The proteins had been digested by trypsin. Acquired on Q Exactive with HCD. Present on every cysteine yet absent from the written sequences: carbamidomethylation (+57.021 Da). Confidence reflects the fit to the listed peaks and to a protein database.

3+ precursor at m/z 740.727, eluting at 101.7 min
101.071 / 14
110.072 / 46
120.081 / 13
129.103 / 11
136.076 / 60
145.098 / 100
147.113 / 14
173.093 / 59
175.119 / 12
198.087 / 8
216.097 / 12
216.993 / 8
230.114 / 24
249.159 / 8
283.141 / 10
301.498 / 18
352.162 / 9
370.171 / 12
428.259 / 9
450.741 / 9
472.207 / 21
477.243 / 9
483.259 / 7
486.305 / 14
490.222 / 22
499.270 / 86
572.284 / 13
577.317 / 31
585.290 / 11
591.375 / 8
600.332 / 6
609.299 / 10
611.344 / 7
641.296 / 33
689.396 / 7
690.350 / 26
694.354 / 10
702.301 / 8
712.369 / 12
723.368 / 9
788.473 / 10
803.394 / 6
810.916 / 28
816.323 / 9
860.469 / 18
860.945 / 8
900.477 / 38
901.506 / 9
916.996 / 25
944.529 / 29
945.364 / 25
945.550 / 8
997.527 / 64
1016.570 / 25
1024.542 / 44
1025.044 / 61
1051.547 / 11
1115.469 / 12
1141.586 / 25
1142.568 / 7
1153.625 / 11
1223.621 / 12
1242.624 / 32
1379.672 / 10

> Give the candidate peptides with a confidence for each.
TAGSALVLQHTGSPPSTEPTLR
Confidence: secure, 99%

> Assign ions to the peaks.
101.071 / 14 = immonium Q
110.072 / 46 = immonium H
120.081 / 13 = ?
129.103 / 11 = ?
136.076 / 60 = ?
145.098 / 100 = a2
147.113 / 14 = ?
173.093 / 59 = b2
175.119 / 12 = y1
198.087 / 8 = int AGS-H2O
216.097 / 12 = int AGS
216.993 / 8 = ?
230.114 / 24 = b3
249.159 / 8 = ?
283.141 / 10 = ?
301.498 / 18 = ?
352.162 / 9 = ?
370.171 / 12 = b5-H2O
428.259 / 9 = ?
450.741 / 9 = y8²⁺
472.207 / 21 = ?
477.243 / 9 = ?
483.259 / 7 = b6-H2O
486.305 / 14 = y4
490.222 / 22 = ?
499.270 / 86 = y9²⁺
572.284 / 13 = ?
577.317 / 31 = ?
585.290 / 11 = ?
591.375 / 8 = ?
600.332 / 6 = b7
609.299 / 10 = ?
611.344 / 7 = ?
641.296 / 33 = ?
689.396 / 7 = ?
690.350 / 26 = y13²⁺
694.354 / 10 = ?
702.301 / 8 = ?
712.369 / 12 = ?
723.368 / 9 = ?
788.473 / 10 = ?
803.394 / 6 = ?
810.916 / 28 = y15²⁺
816.323 / 9 = ?
860.469 / 18 = y16²⁺
860.945 / 8 = ?
900.477 / 38 = y8
901.506 / 9 = ?
916.996 / 25 = y17²⁺
944.529 / 29 = ?
945.364 / 25 = ?
945.550 / 8 = ?
997.527 / 64 = y9
1016.570 / 25 = ?
1024.542 / 44 = y20²⁺
1025.044 / 61 = y20²⁺ iso1
1051.547 / 11 = y21-NH3²⁺
1115.469 / 12 = ?
1141.586 / 25 = y11
1142.568 / 7 = ?
1153.625 / 11 = ?
1223.621 / 12 = b13
1242.624 / 32 = y12
1379.672 / 10 = y13

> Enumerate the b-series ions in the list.
b2, b3, b7 and b13.

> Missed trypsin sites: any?
No.

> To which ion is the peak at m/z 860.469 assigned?
Identity of m/z 860.469: y16²⁺ - the last 16 residues (VLQHTGSPPSTEPTLR), charge 2+.

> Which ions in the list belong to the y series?
y1, y4, y8, y9, y11, y12, y13, y15, y16, y17 and y20.